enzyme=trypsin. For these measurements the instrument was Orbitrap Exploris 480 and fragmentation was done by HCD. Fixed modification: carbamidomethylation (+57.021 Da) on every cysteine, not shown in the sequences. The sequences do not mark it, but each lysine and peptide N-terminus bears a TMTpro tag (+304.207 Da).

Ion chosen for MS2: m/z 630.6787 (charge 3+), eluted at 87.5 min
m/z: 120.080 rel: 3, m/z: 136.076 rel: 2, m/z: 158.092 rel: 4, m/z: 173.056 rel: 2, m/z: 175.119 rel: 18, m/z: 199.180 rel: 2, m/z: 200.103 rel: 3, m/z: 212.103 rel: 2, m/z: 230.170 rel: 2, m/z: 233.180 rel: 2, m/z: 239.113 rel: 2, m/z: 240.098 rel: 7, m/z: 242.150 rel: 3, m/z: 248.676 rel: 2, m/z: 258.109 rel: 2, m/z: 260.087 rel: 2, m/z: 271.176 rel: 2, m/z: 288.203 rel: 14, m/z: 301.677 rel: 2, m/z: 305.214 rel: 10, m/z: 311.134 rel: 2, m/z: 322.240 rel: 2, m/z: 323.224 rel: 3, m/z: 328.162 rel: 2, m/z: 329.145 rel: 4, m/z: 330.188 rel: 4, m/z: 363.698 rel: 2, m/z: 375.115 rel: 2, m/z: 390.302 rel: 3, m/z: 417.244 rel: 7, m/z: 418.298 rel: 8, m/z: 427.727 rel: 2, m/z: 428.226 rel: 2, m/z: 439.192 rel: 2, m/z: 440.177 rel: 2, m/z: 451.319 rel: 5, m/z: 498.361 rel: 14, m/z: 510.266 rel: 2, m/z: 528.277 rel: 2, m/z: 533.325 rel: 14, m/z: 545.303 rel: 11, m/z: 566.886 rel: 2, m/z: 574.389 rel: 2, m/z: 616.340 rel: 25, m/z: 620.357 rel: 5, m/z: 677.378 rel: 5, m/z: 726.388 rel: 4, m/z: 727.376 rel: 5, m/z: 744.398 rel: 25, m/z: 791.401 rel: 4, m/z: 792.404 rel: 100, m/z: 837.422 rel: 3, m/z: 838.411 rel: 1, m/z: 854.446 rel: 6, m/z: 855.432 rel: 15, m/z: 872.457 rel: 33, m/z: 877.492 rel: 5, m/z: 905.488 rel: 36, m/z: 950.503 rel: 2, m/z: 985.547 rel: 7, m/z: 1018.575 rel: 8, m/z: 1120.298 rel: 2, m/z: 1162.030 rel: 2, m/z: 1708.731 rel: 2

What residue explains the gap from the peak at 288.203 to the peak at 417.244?
The spacing comes out at 129.041. That corresponds to glutamate (E), residue mass 129.043.

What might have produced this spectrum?
LDSGDLLQQAQEIR
Match probability: 0.99

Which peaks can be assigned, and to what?
792.404 is b5 | 905.488 is b6 | 872.457 is y7 | 744.398 is y6 | 616.340 is y5 | 175.119 is y1 | 855.432 is y7-NH3 | 288.203 is y2 | 533.325 is b2 | 545.303 is y4 | 305.214 is cleaved tag | 1018.575 is b7 | 418.298 is b1 | 240.098 is internal QE-H2O | 985.547 is y8 | 417.244 is y3 | 854.446 is y7-H2O | 620.357 is b3 | 677.378 is b4 | 877.492 is a6 | 727.376 is y6-NH3 | 726.388 is y6-H2O | 329.145 is internal AQE | 158.092 is y1-NH3 | 200.103 is internal QA | 390.302 is a1 | 242.150 is internal LQ | 528.277 is y4-NH3 | 271.176 is y2-NH3 | 260.087 is internal DSG | 328.162 is internal QQA | 311.134 is internal AQE-H2O | 375.115 is internal DSGD | 427.727 is y7-H2O(2+) | 363.698 is y6-H2O(2+) | 173.056 is internal GD | 258.109 is internal QE